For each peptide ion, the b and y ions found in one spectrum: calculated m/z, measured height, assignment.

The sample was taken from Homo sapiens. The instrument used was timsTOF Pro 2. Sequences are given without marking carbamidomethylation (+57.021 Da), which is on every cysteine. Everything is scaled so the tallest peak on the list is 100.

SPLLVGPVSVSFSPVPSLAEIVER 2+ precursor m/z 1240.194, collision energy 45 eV
```text
403.2299,79 [y3+]
411.2602,100 [b4+]
516.3140,45 [y4+]
567.3501,14 [b6+]
716.3937,77 [y6+]
763.4713,56 [b8+]
1270.7042,38 [b13+]
```

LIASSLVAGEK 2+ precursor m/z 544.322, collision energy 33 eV
```text
333.1768,100 [y3+]
404.2140,70 [y4+]
703.3985,26 [y7+]
790.4305,19 [y8+]
861.4677,30 [y9+]
974.5517,17 [y10+]
```

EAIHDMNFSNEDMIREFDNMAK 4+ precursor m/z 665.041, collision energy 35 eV
```text
218.1499,49 [y2+]
349.1523,44 [b6++]
349.1904,100 [y3+]
406.1738,70 [b7++]
463.2333,47 [y4+]
479.7080,51 [b8++]
505.7398,79 [y8++]
562.2819,41 [y9++]
566.2569,69 [b5+]
578.2603,7 [y5+]
627.8021,80 [y10++]
685.3156,80 [y11++]
697.2974,56 [b6+]
749.8369,41 [y12++]
806.8583,75 [y13++]
811.3403,59 [b7+]
850.3743,55 [y14++]
854.3713,53 [y7+]
923.9086,65 [y15++]
958.4088,56 [b8+]
1010.4724,46 [y8+]
1045.4408,17 [b9+]
1046.4503,34 [y17++]
1103.9637,44 [y18++]
1220.5038,28 [b20++]
1264.5538,19 [y21++]
1498.6665,29 [y12+]
```

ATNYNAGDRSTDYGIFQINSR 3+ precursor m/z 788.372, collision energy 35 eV
```text
376.1939,65 [y3+]
382.7061,62 [y6++]
439.2481,45 [y7++]
450.1983,48 [b4+]
489.2780,54 [y4+]
549.2905,46 [y9++]
564.2413,23 [b5+]
617.3365,31 [y5+]
633.7709,35 [b12++]
715.3026,60 [b13++]
743.8133,55 [b14++]
764.4050,78 [y6+]
778.8944,47 [y13++]
800.3553,19 [b15++]
864.9186,55 [y15++]
873.8895,79 [b16++]
877.4890,46 [y7+]
900.4372,80 [y16++]
934.5105,67 [y8+]
957.4587,72 [y17++]
1038.9904,100 [y18++]
1096.0118,42 [y19++]
1097.5739,7 [y9+]
1266.5345,50 [b12+]
1486.6194,14 [b14+]
1599.7034,27 [b15+]
```

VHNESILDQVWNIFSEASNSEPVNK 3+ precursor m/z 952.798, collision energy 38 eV
```text
237.1346,34 [b2+]
261.1557,35 [y2+]
351.1775,21 [b3+]
360.2242,10 [y3+]
457.2769,100 [y4+]
473.2354,22 [y9++]
480.2201,24 [b4+]
518.7565,26 [b9++]
567.2521,16 [b5+]
568.2908,26 [b10++]
581.2728,18 [y11++]
586.3195,15 [y5+]
654.8069,26 [y12++]
661.3304,23 [b11++]
673.3515,36 [y6+]
680.3362,14 [b6+]
718.3519,24 [b12++]
768.3704,15 [y14++]
774.8939,56 [b13++]
787.3945,26 [y7+]
793.4203,31 [b7+]
848.4281,30 [b14++]
861.4101,8 [y15++]
874.4265,20 [y8+]
891.9441,7 [b15++]
908.4472,15 [b8+]
910.9443,24 [y16++]
945.4636,25 [y9+]
956.4654,17 [b16++]
991.9839,12 [b17++]
1035.5000,15 [b18++]
1036.5059,33 [b9+]
1074.5062,23 [y10+]
1089.0291,19 [y19++]
1092.5215,34 [b19++]
1135.5742,27 [b10+]
1136.0375,11 [b20++]
1145.5712,7 [y20++]
1161.5382,21 [y11+]
1200.5587,19 [b21++]
1308.6067,44 [y12+]
1310.6299,14 [y23++]
1321.6536,15 [b11+]
1355.6409,14 [b24++]
1421.6907,6 [y13+]
1435.6964,8 [b12+]
1535.7336,6 [y14+]
1548.7805,8 [b13+]
```

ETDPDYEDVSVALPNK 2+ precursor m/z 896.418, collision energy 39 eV
```text
346.1245,66 [b3+]
358.2085,74 [y3+]
443.1772,12 [b4+]
471.2926,60 [y4+]
542.3297,22 [y5+]
641.3981,46 [y6+]
721.2675,49 [b6+]
728.4301,100 [y7+]
827.4985,62 [y8+]
850.3101,48 [b7+]
942.5255,40 [y9+]
965.3370,60 [b8+]
1064.4055,73 [b9+]
1071.5681,43 [y10+]
1151.4375,70 [b10+]
1234.6313,27 [y11+]
1250.5059,11 [b11+]
1434.6271,13 [b13+]
1446.7111,20 [y13+]
```

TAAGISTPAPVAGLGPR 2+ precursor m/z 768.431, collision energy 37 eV
```text
301.1506,96 [b4+]
414.2347,55 [b5+]
570.3358,100 [y6+]
602.3144,32 [b7+]
770.4043,84 [b9+]
837.4941,25 [y9+]
934.5469,90 [y10+]
1035.5946,56 [y11+]
1122.6266,12 [y12+]
```

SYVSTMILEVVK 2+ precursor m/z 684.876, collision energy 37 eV
```text
251.1026,81 [b2+]
350.1711,81 [b3+]
474.2922,100 [y4+]
587.3763,39 [y5+]
700.4603,60 [y6+]
831.5009,56 [y7+]
932.5485,94 [y8+]
1019.5806,38 [y9+]
1118.6489,23 [y10+]
```